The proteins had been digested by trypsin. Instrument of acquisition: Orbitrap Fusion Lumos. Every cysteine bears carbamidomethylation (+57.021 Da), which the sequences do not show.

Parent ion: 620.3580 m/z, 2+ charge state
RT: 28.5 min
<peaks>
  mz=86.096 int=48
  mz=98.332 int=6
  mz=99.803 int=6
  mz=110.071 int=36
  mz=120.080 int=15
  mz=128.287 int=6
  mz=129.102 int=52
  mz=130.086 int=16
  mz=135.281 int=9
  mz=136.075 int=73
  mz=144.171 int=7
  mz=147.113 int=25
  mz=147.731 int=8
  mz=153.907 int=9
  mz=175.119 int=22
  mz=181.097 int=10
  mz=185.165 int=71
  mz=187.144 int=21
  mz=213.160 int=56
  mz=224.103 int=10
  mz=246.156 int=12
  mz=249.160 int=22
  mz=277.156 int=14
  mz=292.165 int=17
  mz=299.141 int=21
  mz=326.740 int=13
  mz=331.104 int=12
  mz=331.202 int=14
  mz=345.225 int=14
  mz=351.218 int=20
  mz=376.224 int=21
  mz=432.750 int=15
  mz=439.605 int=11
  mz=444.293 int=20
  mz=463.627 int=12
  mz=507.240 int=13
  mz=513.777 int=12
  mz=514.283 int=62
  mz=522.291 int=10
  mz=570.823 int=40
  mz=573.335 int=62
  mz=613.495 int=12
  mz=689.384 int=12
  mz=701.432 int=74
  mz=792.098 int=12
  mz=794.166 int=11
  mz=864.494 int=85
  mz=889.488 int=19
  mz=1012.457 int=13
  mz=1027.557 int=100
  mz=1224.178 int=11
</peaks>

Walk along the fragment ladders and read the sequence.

The precursor, m/z 620.3580 with charge state 2+, has neutral mass 1238.701 Da.

Starting from water plus a proton (19.018), the y series reads from the C-terminus:
y1 175.119: +156.101 = R
y2 246.156: +71.037 = A
y3 345.225: +99.069 = V
y4 444.293: +99.068 = V
y5 573.335: +129.042 = E
y6 701.432: +128.097 = K
y7 864.494: +163.062 = Y
y8 1027.557: +163.063 = Y
Remaining mass between the last y ion and MH+: 212.15 = possibly L/I + V

In the b series, reading runs from the N-terminus and begins at a proton (1.007):
b2 213.160: +212.153 = possibly L/I + V
b3 376.224: +163.064 = Y

Sequence with mass gaps: [gap 212.153]YYKEVVAR.

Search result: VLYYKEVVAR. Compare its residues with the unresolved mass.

212.153: VL, 212.152 by calculation
Whole peptide: calculated 1238.702 Da, measured 1238.701.

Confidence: 0.99
Annotated peaks:
- y1, 175.119
- y2, 246.156
- y3, 345.225
- y4, 444.293
- y5, 573.335
- y6, 701.432
- y6++, 351.218
- y7, 864.494
- y7++, 432.750
- y8, 1027.557
- y8++, 514.283
- y9++, 570.823
- b2, 213.160
- b3, 376.224
- a2, 185.165
- int(LY-CO), 249.160
- int(LY), 277.156
- int(YK), 292.165
- imm L/I, 86.096
- imm Y, 136.075